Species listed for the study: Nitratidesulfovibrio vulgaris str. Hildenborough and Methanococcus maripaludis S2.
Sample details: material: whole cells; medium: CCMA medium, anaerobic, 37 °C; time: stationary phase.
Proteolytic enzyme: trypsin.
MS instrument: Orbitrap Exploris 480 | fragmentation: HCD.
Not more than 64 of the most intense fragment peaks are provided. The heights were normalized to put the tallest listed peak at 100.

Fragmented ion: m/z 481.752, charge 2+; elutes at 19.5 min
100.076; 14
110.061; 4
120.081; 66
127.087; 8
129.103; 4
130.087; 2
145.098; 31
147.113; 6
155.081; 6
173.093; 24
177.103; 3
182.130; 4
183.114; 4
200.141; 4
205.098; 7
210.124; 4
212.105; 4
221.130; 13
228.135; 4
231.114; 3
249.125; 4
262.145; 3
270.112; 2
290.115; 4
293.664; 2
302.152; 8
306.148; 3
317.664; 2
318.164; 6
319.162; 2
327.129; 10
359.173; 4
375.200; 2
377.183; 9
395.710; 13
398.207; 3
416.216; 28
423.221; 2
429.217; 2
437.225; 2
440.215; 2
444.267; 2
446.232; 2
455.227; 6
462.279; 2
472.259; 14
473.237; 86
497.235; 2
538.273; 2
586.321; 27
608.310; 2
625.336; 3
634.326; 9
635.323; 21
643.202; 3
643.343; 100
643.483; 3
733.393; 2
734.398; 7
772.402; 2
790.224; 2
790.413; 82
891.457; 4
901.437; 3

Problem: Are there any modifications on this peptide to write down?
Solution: Modifications to report: none.

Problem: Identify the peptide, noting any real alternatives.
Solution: ATFGIGPGDK
Reliability: very strong, 99%
Competing matches: -

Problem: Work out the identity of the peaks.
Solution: 643.343 -> y7, 473.237 -> y5, 790.413 -> y8, 120.081 -> Imm-F, 145.098 -> a2, 416.216 -> y4, 586.321 -> y6, 173.093 -> b2, 472.259 -> b5-H2O, 221.130 -> internal-TF-CO, 395.710 -> y8++, 327.129 -> internal-GPGD, 377.183 -> b4, 302.152 -> b3-H2O, 205.098 -> internal-FG, 455.227 -> y5-H2O, 155.081 -> b2-H2O, 147.113 -> y1, 249.125 -> internal-TF, 129.103 -> y1-H2O, 891.457 -> y9, 359.173 -> b4-H2O, 212.105 -> internal-GPG, 228.135 -> internal-GIG, 177.103 -> internal-FG-CO, 231.114 -> internal-TF-H2O, 398.207 -> y4-H2O, 625.336 -> y7-H2O, 306.148 -> internal-TFG, 270.112 -> internal-PGD, 772.402 -> y8-H2O, 319.162 -> y3, 446.232 -> y9++, 130.087 -> y1-NH3, 437.225 -> y9-H2O++, 293.664 -> y6++

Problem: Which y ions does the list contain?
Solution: y1, y3, y4, y5, y6, y7, y8 and y9.

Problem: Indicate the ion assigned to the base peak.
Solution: Peak at m/z 643.343, assigned y7: the last 7 residues (GIGPGDK), charge 1+.

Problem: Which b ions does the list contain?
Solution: b2 and b4.

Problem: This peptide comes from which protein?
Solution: 5,10-methylenetetrahydromethanopterin reductase (mer, Q6M159, Methanococcus maripaludis), residues 88 to 97.